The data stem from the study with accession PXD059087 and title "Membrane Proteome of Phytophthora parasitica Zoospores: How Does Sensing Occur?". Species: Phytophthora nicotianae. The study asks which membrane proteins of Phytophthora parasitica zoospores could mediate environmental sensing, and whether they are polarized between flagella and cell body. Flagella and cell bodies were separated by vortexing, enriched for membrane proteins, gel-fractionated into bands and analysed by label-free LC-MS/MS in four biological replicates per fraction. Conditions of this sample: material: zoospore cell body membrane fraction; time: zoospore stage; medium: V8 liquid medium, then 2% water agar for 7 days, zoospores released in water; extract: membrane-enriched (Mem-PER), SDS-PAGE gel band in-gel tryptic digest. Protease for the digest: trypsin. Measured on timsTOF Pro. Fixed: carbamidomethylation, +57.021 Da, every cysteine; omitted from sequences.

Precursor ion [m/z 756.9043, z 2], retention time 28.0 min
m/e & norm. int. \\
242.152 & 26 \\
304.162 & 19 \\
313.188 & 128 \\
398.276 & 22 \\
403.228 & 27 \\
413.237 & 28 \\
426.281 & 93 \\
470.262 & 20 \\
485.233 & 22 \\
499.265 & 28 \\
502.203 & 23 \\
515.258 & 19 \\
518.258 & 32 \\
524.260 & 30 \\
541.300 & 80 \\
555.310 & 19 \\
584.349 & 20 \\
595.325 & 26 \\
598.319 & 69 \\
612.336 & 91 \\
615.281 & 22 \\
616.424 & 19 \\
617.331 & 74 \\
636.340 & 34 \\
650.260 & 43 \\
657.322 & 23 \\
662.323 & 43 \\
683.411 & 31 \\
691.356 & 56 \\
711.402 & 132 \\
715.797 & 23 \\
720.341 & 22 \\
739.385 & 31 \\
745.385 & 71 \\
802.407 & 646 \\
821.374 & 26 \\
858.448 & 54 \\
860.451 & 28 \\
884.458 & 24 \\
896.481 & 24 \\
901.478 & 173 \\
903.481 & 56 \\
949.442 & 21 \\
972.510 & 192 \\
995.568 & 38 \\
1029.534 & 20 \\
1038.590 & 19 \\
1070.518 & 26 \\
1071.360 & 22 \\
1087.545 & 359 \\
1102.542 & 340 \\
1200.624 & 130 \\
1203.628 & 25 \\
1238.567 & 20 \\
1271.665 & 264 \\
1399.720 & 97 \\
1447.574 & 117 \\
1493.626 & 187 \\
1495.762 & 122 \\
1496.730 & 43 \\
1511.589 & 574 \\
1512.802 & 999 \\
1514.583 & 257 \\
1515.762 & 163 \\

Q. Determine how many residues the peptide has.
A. 14 residues.

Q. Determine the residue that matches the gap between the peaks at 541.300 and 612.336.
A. Taking the difference yields 71.036, in agreement with alanine (A), residue mass 71.037.

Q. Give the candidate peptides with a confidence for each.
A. IQALDAVGQVDVER - confident

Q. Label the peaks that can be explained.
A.
* 242.152 = b2
* 304.162 = y2
* 313.188 = b3
* 403.228 = y3
* 518.258 = y4
* 541.300 = b5
* 612.336 = b6
* 617.331 = y5
* 636.340 = y12^2
* 683.411 = a7
* 691.356 = y13-H2O^2
* 711.402 = b7
* 745.385 = y6
* 802.407 = y7
* 884.458 = y8-NH3
* 896.481 = b9
* 901.478 = y8
* 972.510 = y9
* 995.568 = b10
* 1070.518 = y10-NH3
* 1087.545 = y10
* 1200.624 = y11
* 1271.665 = y12
* 1399.720 = y13
* 1512.802 = precursor